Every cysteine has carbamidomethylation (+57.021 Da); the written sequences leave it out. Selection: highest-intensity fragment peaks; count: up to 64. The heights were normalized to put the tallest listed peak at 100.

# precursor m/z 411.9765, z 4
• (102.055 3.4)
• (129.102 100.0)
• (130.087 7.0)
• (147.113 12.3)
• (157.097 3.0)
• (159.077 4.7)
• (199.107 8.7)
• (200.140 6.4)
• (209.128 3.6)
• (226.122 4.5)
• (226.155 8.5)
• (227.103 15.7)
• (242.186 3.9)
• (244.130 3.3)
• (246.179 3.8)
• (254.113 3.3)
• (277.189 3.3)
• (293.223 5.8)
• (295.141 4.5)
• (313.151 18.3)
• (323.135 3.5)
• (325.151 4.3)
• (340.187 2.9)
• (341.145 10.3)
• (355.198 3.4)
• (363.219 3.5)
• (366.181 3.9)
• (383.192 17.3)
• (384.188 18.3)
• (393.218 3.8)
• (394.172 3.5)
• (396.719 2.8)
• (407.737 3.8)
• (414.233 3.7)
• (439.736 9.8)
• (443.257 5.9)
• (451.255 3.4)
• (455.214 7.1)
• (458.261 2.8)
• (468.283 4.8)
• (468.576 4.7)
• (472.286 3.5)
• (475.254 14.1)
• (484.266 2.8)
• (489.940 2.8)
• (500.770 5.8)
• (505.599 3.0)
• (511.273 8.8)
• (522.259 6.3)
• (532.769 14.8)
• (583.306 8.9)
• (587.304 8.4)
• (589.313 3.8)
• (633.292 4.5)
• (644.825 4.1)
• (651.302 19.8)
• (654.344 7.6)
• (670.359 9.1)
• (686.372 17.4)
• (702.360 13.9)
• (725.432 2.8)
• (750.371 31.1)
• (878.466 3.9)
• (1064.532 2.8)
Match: IKPEIDAKVEEM[+15.9949]VK
Match probability: 99%
Modifications: oxidation on M12
Chemical formula: C72H125N17O24S
Precursor mass error: -2.1 ppm
Intensity explained: 66%
Cleavages seen: 12 of 13
Protein: ATP synthase subunit d, mitochondrial (ATP7, P30902)
Location: 142-155
Neutral mass: 1643.877 Da
Peak labels:
• (102.055 3.4) (imm(E))
• (129.102 100.0) (y1-H2O)
• (130.087 7.0) (y1-NH3)
• (147.113 12.3) (y1)
• (157.097 3.0) (?)
• (159.077 4.7) (?)
• (199.107 8.7) (?)
• (200.140 6.4) (?)
• (209.128 3.6) (?)
• (226.122 4.5) (?)
• (226.155 8.5) (?)
• (227.103 15.7) (?)
• (242.186 3.9) (b2)
• (244.130 3.3) (?)
• (246.179 3.8) (y2)
• (254.113 3.3) (?)
• (277.189 3.3) (?)
• (293.223 5.8) (?)
• (295.141 4.5) (?)
• (313.151 18.3) (?)
• (323.135 3.5) (?)
• (325.151 4.3) (?)
• (340.187 2.9) (b6-NH3++)
• (341.145 10.3) (?)
• (355.198 3.4) (int KPE)
• (363.219 3.5) (?)
• (366.181 3.9) (?)
• (383.192 17.3) (?)
• (384.188 18.3) (?)
• (393.218 3.8) (y3)
• (394.172 3.5) (?)
• (396.719 2.8) (?)
• (407.737 3.8) (y7-CH4SO++)
• (414.233 3.7) (int DAKV)
• (439.736 9.8) (y7++)
• (443.257 5.9) (y8-CH4SO++)
• (451.255 3.4) (b4-NH3)
• (455.214 7.1) (int PEID)
• (458.261 2.8) (y4-CH4SO)
• (468.283 4.8) (b4)
• (468.576 4.7) (y12+++)
• (472.286 3.5) (?)
• (475.254 14.1) (y8++)
• (484.266 2.8) (?)
• (489.940 2.8) (?)
• (500.770 5.8) (y9-CH4SO++)
• (505.599 3.0) (?)
• (511.273 8.8) (y13+++)
• (522.259 6.3) (y4)
• (532.769 14.8) (y9++)
• (583.306 8.9) (?)
• (587.304 8.4) (y5-CH4SO)
• (589.313 3.8) (y10++)
• (633.292 4.5) (y5-H2O)
• (644.825 4.1) (y11-H2O++)
• (651.302 19.8) (y5)
• (654.344 7.6) (int PEIDAK)
• (670.359 9.1) (y12-CH4SO++)
• (686.372 17.4) (y6-CH4SO)
• (702.360 13.9) (y12++)
• (725.432 2.8) (?)
• (750.371 31.1) (y6)
• (878.466 3.9) (y7)
• (1064.532 2.8) (y9)

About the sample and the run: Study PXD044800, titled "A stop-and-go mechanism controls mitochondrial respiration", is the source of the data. This one is from Saccharomyces cerevisiae. Sample conditions: material: mitochondria. Digestion was done with trypsin. Instrument = Orbitrap Exploris 480.